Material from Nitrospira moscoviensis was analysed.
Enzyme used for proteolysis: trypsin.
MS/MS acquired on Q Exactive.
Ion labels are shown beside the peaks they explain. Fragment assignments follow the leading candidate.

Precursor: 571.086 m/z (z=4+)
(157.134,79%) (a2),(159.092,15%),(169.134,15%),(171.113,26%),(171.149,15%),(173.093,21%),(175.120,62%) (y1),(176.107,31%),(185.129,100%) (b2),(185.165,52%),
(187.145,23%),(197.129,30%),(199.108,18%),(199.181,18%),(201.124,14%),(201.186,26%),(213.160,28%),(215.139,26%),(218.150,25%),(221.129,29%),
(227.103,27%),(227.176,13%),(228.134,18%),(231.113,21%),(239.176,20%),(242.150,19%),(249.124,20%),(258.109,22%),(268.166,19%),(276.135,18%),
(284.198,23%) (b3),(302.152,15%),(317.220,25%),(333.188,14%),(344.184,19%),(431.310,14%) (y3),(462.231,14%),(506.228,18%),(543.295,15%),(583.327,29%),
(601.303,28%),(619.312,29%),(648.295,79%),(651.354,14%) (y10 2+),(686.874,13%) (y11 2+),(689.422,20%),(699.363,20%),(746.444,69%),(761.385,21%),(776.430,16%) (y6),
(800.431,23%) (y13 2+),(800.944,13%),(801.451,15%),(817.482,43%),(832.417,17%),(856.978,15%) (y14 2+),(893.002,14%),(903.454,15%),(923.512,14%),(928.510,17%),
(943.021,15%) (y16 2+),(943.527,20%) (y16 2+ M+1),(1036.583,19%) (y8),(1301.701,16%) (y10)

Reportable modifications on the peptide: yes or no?
No reportable modification.

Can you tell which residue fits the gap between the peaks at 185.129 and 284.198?
Spacing 99.069 -> valine (V), residue mass 99.068.

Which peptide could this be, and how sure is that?
LAVLTAINIAHQLFESEKKR, 90%
Probably mixed in: FTAADLFQAGGTTLVAK, charge 3, m/z 570.98; its peaks: y2 218.15, b2 249.12, y3 317.22, b5 506.23, b6 619.31, y7 689.42, y8 746.44, y9 817.48